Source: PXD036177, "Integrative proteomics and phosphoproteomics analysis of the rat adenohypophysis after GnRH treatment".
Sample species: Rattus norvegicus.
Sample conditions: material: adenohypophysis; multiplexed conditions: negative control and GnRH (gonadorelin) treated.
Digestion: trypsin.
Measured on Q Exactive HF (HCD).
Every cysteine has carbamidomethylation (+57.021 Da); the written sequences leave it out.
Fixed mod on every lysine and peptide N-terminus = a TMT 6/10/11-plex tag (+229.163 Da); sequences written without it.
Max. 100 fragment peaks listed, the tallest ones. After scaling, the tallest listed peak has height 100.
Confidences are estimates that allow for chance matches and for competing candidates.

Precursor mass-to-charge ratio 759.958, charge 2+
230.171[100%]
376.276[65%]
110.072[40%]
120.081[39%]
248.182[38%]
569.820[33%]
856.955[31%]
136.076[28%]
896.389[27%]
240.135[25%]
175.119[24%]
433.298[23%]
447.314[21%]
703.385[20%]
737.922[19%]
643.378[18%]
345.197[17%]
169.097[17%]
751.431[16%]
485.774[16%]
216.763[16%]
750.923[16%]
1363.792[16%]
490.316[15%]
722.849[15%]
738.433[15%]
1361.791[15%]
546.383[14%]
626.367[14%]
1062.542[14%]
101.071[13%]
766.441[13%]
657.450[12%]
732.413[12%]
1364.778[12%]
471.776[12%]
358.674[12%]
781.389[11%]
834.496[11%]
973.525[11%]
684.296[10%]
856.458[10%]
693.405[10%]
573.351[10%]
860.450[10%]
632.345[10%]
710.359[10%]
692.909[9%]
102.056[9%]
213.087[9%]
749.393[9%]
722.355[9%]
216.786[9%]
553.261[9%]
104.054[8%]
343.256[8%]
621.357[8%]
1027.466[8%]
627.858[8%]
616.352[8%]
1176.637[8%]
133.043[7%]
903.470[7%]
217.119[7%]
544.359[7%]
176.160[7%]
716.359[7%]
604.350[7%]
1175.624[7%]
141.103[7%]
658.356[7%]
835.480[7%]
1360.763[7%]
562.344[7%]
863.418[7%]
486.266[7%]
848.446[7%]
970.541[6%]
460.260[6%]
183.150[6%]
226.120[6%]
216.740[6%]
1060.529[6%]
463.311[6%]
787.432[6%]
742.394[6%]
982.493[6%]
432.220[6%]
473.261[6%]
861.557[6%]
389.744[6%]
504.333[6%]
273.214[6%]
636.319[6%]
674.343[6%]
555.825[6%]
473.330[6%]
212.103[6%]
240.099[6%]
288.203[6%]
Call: GGWQTTILGK
Confidence: 90%
Mods: only the fixed ones | Formula: C64[13C]8H117N15[15N]2O18 | Matched intensity: 19% | Backbone bonds with an ion: 5 of 9
Fragment ions: 101.071 is Imm-Q; 230.171 is tag ion; 376.276 is y1; 433.298 is y2; 546.383 is y3; 658.356 is b4; 860.450 is b6; 861.557 is y6; 973.525 is b7